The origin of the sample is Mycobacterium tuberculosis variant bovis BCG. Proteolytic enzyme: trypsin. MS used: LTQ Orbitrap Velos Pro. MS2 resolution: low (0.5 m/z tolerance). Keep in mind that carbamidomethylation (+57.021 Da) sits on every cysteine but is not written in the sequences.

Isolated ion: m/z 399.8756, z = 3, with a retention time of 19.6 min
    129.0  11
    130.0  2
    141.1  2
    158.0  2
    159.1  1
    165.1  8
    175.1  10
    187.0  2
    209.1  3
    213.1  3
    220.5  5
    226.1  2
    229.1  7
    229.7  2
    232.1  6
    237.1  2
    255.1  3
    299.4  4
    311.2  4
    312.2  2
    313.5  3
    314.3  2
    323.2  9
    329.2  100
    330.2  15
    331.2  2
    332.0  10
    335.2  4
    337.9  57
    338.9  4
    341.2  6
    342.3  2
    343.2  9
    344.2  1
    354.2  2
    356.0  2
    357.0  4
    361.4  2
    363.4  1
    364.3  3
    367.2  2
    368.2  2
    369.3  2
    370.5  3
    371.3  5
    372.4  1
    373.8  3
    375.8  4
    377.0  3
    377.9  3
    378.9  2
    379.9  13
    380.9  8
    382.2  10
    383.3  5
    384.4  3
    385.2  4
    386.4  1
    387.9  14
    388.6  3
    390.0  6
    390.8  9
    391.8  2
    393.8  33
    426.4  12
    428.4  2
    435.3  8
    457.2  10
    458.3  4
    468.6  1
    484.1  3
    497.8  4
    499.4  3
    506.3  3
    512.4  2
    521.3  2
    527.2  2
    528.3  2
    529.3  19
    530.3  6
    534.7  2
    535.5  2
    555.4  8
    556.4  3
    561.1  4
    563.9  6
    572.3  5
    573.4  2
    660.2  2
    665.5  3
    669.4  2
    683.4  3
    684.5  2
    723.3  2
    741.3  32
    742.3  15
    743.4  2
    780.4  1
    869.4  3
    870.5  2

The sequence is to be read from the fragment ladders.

Charge 3+ and m/z 399.8756 put the neutral mass of the precursor at 1196.605 Da.

y-ion ladder, read starting at the C-terminus, from H2O plus a proton (19.018):
y1 175.1: +156.1 = R
y2 232.1: +57.0 = G
y3 329.2: +97.1 = P
y4 457.2: +128.0 = K/Q
y5 572.3: +115.1 = D
y6 669.4: +97.1 = P
Delta (MH+ - last y): 528.2 = an unassigned stretch

The b-ion series, read from the N-terminus, with a start of 1.007 (one proton):
b 343.2: +342.2 = a gap that could be R + W
b 529.3: +186.1 = W
b 741.3: +212.0 = a gap that could be D + P, or L/I + V
b 869.4: +128.1 = K/Q
MH+ - H2O - last b ion: 310.2 = a gap that could be F + Y, or M(+15.99) + Y

The steps fix [gap 342.2]WPD(K/Q)PGR, where a mass stands for residues that they leave open.

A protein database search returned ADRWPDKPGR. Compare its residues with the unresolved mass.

ADR weighs 342.165, for the gap of 342.2.
The whole peptide comes to 1196.605 Da, against 1196.605 measured.

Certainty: 99%
Peak annotations: 175.1 -> y1, 232.1 -> y2, 329.2 -> y3, 165.1 -> y3++, 457.2 -> y4, 572.3 -> y5, 669.4 -> y6, 335.2 -> y6++, 506.3 -> y8++, 337.9 -> y8+++, 563.9 -> y9++, 343.2 -> b3, 529.3 -> b4, 741.3 -> b6, 869.4 -> b7, 435.3 -> b7++, 323.2 -> b8+++, 426.4 -> b7-H2O++, 393.8 -> precursor-H2O+++, 458.3 -> y4 iso1, 530.3 -> b4 iso1, 573.4 -> y5 iso1, 742.3 -> b6 iso1, 870.5 -> b7 iso1